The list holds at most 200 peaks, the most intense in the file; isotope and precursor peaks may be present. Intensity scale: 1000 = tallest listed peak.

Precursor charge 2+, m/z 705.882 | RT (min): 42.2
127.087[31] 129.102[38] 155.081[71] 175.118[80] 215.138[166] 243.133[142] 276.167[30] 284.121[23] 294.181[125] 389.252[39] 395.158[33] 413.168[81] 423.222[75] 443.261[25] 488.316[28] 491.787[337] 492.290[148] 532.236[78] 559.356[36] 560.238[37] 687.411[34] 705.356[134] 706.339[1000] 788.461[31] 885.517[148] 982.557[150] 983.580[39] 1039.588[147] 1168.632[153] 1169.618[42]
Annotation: y1 +R = 175.118; y2 +T = 276.167; y3 +L = 389.252; y4 +V = 488.316; y5 +A = 559.356; y6 +Q = 687.411; y7 +T = 788.461; y8 +P = 885.517; y8(2+) = 443.261; y9 +P = 982.557; y9(2+) = 491.787; y10 +G = 1039.588; y11 +E = 1168.632; b2 +LE = 243.133; a2 = 215.138; internal-GP-CO = 127.087; internal-GP = 155.081; internal-EGP = 284.121; internal-EEGP = 413.168; y9(2+)+i = 492.290
Suggested sequence: LEEGPPTQAVLTR
Certainty: 99%
Also possible: none close
Modified residues: none
Chemical formula: C61H103N17O21
Measured neutral mass: 1409.749 Da

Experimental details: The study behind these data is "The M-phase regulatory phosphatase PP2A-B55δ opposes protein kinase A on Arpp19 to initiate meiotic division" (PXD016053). This one is from Xenopus laevis. The proteins had been digested by trypsin. Tandem mass spectra were obtained on Q Exactive Plus.